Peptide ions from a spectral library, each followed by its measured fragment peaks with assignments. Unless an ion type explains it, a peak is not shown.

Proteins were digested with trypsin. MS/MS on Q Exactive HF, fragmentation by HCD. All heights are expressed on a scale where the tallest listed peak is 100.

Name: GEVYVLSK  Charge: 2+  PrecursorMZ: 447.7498
[102.055] 6 (imm E)
[129.103] 20 (y1-18)
[136.076] 22 (imm Y)
[147.113] 19 (y1)
[159.076] 92 (a2)
[187.071] 100 (b2)
[201.123] 5 (internal LS)
[215.139] 5 (y4-17^2)
[216.135] 5 (y2-18)
[217.119] 6 (y2-17)
[234.144] 53 (y2)
[235.144] 29 (internal VY-28)
[258.146] 6 (a3)
[263.138] 37 (internal VY)
[286.139] 9 (b3)
[347.229] 58 (y3)
[362.208] 27 (internal VYV)
[609.361] 95 (y5)
[708.430] 83 (y6)
Confidence: 0.99

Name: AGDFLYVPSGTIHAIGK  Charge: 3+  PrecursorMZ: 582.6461
[120.081] 32 (imm F)
[129.066] 41 (b2)
[129.102] 24 (y1-18)
[136.076] 23 (imm Y)
[147.113] 14 (y1)
[204.135] 14 (y2)
[216.098] 35 (a3)
[244.093] 42 (b3)
[320.124] 10 (internal GDF)
[363.166] 28 (a4)
[391.161] 16 (b4)
[424.223] 6 (internal FLY)
[476.251] 20 (a5)
[481.771] 11 (y10-18^2)
[490.780] 100 (y10^2)
[504.247] 13 (b5)
[525.311] 10 (y5)
[540.313] 11 (y11^2)
[796.461] 6 (y8)
[883.495] 12 (y9)
[980.553] 61 (y10)
Confidence: 0.99

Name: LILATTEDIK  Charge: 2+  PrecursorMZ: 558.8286
[129.102] 15 (y1-18)
[130.086] 10 (y1-17)
[147.113] 7 (y1)
[157.134] 12 (internal LA-28)
[185.127] 8 (internal LA)
[199.180] 100 (a2)
[227.175] 55 (b2)
[260.197] 10 (y2)
[605.316] 13 (y5)
[706.365] 26 (y6)
[777.395] 25 (y7)
[890.483] 66 (y8)
Confidence: 0.99